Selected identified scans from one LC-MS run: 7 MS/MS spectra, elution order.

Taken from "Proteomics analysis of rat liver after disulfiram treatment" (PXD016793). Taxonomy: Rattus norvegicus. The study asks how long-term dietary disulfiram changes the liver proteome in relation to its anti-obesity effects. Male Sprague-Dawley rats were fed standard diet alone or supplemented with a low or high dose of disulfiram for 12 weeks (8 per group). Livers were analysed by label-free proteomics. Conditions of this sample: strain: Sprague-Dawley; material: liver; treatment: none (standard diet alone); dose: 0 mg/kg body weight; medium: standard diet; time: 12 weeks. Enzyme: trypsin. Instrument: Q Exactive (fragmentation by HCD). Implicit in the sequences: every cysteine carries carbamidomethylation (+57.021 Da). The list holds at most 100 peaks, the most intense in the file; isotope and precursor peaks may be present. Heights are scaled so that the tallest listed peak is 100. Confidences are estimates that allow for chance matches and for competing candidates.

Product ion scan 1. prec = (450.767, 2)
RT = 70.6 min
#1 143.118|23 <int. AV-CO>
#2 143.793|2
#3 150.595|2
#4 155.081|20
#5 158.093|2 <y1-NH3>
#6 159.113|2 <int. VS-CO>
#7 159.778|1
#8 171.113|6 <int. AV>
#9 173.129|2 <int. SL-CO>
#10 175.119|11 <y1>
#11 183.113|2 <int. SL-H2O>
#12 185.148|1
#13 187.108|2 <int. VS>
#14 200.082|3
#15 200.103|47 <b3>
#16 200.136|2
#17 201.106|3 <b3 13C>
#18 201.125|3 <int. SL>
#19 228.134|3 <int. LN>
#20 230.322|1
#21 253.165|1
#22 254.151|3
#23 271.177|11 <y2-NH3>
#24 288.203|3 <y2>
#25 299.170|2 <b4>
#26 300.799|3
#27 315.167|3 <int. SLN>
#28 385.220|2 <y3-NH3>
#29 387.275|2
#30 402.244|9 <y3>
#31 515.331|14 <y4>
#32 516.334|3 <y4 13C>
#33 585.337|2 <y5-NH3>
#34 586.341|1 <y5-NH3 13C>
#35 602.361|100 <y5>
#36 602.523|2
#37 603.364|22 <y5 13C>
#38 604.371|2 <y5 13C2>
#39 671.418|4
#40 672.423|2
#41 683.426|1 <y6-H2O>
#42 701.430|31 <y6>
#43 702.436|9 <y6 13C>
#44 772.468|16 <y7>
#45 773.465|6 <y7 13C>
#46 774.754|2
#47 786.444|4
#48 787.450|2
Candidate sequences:
#1 GAAVSLNIR (prob. 99%)
Formula: C38H69N13O12; Residues the ladder does not order: G1-A2

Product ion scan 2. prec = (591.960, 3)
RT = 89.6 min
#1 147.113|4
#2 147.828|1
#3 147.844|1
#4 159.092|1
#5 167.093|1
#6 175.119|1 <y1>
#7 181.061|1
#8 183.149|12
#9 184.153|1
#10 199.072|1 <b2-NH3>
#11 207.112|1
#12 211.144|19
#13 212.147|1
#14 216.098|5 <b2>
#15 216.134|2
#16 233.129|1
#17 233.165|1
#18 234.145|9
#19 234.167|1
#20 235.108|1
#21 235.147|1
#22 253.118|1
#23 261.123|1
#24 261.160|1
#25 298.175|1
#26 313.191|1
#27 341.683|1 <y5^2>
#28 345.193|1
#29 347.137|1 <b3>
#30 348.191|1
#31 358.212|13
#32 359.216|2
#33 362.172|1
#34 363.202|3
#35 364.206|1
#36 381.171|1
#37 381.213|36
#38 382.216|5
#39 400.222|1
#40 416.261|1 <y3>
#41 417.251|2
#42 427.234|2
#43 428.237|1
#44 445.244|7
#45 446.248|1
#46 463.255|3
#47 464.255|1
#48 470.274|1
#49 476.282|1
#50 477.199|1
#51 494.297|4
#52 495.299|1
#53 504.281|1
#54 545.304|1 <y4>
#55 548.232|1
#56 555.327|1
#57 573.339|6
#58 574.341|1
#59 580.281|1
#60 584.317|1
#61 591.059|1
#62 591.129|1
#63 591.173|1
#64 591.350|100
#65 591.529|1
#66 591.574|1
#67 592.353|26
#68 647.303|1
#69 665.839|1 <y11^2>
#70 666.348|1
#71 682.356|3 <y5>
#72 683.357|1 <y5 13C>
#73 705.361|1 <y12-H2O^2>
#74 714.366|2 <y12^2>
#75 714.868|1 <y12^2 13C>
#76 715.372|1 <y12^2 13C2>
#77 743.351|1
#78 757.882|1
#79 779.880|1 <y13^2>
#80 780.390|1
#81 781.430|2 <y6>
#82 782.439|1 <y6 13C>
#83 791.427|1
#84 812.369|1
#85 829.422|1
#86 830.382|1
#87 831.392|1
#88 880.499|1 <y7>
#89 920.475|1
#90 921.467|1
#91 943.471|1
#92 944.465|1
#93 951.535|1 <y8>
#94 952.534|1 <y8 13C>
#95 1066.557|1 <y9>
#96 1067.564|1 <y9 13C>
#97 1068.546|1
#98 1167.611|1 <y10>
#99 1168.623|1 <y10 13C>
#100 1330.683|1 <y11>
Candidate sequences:
#1 SQMPYTDAVVHEIQR (prob. 90%)
Formula: C76H120N22O25S; Protein: Cytochrome P450 2C11 (Cyp2c11, P08683); Location: 343-357; Residues the ladder does not order: S1-Q2, I13-Q14

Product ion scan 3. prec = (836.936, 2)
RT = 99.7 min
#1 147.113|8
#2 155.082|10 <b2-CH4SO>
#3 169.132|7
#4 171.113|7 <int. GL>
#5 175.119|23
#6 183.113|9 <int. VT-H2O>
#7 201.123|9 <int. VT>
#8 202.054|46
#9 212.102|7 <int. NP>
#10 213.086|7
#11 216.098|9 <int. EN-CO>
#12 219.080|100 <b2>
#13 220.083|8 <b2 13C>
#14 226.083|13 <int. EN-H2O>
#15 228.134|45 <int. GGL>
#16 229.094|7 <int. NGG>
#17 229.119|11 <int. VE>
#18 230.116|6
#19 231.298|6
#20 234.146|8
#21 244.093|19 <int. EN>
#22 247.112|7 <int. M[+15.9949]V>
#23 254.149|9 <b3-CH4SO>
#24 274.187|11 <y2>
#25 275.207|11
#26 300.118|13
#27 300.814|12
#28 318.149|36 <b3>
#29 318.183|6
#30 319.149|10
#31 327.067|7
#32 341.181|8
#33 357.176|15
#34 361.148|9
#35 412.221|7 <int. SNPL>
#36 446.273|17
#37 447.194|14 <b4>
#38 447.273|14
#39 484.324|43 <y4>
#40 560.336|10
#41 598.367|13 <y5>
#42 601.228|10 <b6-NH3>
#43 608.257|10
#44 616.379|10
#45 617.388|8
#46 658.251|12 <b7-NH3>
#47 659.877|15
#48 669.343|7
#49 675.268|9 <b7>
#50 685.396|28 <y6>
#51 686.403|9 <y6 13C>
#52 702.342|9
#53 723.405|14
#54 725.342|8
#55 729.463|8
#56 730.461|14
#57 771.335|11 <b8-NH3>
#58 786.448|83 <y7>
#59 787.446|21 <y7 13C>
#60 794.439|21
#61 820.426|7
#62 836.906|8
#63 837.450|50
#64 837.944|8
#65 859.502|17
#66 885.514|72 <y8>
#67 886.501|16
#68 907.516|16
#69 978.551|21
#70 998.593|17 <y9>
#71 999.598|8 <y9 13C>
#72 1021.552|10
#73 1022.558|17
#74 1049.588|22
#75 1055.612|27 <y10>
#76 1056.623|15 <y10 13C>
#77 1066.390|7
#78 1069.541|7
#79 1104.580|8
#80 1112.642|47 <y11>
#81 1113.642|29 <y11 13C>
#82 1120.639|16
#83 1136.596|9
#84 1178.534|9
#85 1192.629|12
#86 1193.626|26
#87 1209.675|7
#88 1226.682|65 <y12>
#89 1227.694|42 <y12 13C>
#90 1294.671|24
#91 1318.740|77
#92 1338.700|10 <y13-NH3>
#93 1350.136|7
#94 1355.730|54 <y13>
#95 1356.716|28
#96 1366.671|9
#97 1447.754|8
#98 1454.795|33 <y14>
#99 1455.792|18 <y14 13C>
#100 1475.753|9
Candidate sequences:
#1 AM[+15.9949]VENGGLVTSNPLRV (prob. 99%)
Formula: C70H121N21O24S; Protein: Very long-chain specific acyl-CoA dehydrogenase, mitochondrial (Acadvl, P45953); Location: 640-655; Residues the ladder does not order: A1-M2, P13-L14, R15-V16
Looks chimeric with: YSQTGNYELAVALSR (2+, m/z 836.42): y1 175.119, y4 446.273, y6 616.379, y7 729.463, y11 1192.629

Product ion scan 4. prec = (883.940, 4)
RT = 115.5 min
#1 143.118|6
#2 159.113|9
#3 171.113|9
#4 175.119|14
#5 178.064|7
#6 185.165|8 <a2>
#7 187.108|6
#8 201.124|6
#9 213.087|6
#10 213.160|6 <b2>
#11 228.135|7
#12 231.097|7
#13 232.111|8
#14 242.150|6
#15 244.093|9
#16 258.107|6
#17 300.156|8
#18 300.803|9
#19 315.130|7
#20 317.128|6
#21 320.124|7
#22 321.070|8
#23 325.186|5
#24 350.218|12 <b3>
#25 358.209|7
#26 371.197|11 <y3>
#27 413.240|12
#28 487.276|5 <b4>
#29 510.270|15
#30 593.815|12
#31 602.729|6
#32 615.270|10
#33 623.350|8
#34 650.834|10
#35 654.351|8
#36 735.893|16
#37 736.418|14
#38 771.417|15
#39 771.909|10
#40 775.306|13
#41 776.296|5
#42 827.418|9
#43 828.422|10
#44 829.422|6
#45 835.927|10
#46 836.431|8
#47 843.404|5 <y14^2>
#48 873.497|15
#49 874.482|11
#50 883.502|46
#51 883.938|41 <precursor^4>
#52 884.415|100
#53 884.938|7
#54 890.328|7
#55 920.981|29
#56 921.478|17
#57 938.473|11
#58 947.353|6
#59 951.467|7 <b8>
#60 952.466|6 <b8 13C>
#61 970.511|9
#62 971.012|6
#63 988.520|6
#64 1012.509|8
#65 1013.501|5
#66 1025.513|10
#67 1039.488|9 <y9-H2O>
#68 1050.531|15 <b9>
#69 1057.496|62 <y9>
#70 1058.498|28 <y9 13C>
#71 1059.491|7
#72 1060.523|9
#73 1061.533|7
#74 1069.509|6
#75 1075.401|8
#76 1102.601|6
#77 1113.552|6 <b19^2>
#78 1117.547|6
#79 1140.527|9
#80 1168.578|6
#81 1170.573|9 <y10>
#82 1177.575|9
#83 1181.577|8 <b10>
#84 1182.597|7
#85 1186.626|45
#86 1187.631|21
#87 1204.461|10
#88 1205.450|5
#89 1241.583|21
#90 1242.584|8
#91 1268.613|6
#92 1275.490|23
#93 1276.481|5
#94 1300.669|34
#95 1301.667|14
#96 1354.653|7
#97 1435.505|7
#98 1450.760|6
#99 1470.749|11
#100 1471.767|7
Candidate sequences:
#1 IVHHTSFEVMKDNPLVNYTHLPTEIMDHSK (prob. 90%)
Formula: C157H242N42O47S2; Protein: Sulfotransferase 1B1 (Sult1b1, P52847); Location: 224-253; Residues the ladder does not order: I1-V2, T5-E8, K11-V16, N17-T19, P22-D27, H28-K30
Looks chimeric with: IGIELTDSPYVVASM[+15.9949]R (2+, m/z 883.96): b2 171.113, y1 175.119, b4 413.240, y8 938.473, y9 1025.513, y10 1140.527, y11 1241.583

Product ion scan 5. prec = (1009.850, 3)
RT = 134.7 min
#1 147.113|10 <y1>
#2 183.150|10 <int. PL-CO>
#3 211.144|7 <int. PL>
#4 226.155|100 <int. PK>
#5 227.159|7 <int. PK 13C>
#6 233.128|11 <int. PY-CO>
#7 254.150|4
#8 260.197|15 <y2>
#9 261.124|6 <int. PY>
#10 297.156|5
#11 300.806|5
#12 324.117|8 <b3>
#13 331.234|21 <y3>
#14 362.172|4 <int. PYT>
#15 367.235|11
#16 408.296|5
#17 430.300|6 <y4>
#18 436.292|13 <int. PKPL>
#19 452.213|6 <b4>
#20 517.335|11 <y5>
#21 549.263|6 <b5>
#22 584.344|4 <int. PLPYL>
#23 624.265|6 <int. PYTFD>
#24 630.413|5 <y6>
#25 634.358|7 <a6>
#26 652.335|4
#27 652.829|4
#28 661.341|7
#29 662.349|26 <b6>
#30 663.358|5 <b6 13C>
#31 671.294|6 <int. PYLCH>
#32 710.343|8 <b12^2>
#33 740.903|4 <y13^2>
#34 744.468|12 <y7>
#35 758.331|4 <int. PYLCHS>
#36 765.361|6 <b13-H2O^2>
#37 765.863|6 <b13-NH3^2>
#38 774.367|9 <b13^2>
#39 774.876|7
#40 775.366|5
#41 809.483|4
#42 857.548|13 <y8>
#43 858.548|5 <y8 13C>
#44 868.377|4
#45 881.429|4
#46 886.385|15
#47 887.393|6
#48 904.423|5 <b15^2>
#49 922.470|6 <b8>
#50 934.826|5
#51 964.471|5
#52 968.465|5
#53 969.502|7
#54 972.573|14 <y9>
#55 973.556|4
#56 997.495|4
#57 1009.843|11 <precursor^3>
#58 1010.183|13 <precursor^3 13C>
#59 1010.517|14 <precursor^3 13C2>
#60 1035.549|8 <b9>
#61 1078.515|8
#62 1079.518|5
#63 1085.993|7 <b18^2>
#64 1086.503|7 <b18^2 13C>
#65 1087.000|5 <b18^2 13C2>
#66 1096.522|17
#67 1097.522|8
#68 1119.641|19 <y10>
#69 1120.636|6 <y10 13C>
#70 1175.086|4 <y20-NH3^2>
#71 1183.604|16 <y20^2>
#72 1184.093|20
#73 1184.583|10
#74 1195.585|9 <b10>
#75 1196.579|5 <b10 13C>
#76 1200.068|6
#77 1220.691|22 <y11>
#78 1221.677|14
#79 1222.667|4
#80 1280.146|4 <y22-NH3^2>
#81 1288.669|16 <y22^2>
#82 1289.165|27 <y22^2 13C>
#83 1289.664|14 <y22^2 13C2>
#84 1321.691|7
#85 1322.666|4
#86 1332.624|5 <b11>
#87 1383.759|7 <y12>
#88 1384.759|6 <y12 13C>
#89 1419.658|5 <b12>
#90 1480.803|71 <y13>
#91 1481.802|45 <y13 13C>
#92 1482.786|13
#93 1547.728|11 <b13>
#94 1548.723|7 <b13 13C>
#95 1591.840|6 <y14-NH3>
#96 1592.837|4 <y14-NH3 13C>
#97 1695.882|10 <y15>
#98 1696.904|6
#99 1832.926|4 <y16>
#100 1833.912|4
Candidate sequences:
#1 [-17.0265]-QDPKPLPYLCHSQPYTFDINLSVALK (prob. 99%)
Formula: C140H211N33O40S; Protein: Fumarylacetoacetase (Fah, P25093); Location: 279-304; Residues the ladder does not order: Q1-P3, P7-Y8

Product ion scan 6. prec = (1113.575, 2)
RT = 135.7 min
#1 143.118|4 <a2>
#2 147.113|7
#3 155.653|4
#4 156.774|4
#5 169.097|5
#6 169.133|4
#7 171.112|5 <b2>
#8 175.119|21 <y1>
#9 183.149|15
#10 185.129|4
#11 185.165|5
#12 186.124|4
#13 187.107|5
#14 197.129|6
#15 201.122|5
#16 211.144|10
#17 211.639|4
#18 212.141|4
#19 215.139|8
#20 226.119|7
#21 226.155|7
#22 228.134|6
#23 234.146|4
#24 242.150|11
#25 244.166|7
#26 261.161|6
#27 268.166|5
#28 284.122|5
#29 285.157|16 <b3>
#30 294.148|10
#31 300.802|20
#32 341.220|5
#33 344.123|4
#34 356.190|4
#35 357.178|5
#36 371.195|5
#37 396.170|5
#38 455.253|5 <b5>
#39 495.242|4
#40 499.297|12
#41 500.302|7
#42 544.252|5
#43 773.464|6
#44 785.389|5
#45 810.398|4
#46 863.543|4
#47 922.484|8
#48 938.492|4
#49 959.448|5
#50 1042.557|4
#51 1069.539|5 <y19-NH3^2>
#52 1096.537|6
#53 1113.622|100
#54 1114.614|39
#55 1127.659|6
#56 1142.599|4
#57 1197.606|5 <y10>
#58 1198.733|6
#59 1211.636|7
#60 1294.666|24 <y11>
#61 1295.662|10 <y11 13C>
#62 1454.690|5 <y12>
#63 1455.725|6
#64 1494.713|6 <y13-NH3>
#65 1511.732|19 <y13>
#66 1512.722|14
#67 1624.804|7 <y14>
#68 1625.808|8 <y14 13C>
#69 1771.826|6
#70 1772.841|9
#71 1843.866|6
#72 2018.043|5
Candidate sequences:
#1 AVNVAFLGCPGFTEVLQTFR (prob. 90%)
Formula: C102H156N26O28S; Protein: D-2-hydroxyglutarate dehydrogenase, mitochondrial (D2hgdh, P84850); Location: 292-311; Residues the ladder does not order: A1-V2, V4-A5, G11-F19

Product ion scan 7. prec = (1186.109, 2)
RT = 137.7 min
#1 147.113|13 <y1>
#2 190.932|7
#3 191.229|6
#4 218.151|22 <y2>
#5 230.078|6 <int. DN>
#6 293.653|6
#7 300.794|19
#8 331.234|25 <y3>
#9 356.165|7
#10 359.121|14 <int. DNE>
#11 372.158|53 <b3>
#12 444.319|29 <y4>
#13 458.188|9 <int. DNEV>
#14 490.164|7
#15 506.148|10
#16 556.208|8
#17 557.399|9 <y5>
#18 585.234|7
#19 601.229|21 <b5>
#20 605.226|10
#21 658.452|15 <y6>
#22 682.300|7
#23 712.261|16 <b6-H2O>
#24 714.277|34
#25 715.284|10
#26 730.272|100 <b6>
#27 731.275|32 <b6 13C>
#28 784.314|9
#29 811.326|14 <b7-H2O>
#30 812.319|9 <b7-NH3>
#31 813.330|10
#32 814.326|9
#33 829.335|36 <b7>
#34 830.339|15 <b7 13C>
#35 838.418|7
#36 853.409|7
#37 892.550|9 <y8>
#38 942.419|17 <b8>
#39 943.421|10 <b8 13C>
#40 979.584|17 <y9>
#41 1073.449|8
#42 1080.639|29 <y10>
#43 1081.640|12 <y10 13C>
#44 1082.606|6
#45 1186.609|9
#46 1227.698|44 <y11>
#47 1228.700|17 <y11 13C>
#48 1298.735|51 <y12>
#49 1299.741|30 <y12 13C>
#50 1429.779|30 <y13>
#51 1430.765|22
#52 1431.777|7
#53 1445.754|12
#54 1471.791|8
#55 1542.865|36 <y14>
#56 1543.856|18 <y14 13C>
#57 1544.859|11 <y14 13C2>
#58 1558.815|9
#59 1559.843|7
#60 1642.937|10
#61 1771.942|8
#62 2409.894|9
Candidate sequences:
#1 [-17.0265]-QLM[+15.9949]DNEVLMAFTSYATIILAK (prob. 90%)
Formula: C107H171N23O33S2; Protein: Microsomal glutathione S-transferase 1 (Mgst1, P08011); Location: 6-26; Residues the ladder does not order: Q1-M3, D4-N5, Y14-A15